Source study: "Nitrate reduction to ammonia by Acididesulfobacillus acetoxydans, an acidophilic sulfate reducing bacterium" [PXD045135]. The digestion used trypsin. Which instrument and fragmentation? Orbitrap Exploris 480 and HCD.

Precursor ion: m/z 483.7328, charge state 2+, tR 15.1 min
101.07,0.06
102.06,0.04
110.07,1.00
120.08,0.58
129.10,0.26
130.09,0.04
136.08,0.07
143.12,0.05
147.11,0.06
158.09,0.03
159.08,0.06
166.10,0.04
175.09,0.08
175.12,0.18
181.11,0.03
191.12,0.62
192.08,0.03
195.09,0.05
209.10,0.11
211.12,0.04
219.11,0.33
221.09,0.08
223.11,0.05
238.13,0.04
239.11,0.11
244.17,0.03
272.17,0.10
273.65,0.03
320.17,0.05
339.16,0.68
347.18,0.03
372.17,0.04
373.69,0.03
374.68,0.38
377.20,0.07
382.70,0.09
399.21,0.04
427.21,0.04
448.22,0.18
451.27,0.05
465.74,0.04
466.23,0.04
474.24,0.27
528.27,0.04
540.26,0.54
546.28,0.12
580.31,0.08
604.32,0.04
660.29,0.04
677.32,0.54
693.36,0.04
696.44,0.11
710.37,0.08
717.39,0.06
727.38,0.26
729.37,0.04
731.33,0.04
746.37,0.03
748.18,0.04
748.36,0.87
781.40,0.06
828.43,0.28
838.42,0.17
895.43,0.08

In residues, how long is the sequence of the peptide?
Peptide length = 7 residues.

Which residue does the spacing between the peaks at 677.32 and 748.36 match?
For a gap of 71.04, the match is alanine (A), with residue mass 71.04.

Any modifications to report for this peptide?
Yes. Reportable: oxidation on W7.

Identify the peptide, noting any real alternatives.
1. AFAHYRW[Oxidation] [0.90]

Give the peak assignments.
imm H: 110.07
imm F: 120.08
imm Y: 136.08
internal AH-CO: 181.11
a2: 191.12
internal AH: 209.10
b2: 219.11
y1: 221.09
internal YR: 320.17
y4++: 339.16
internal AHY: 372.17
b6++: 373.69
y5++: 374.68
y2: 377.20
a4: 399.21
b4: 427.21
y6++: 448.22
internal AHYR: 528.27
y3: 540.26
y4-NH3: 660.29
y4: 677.32
y5-NH3: 731.33
y5: 748.36
y6: 895.43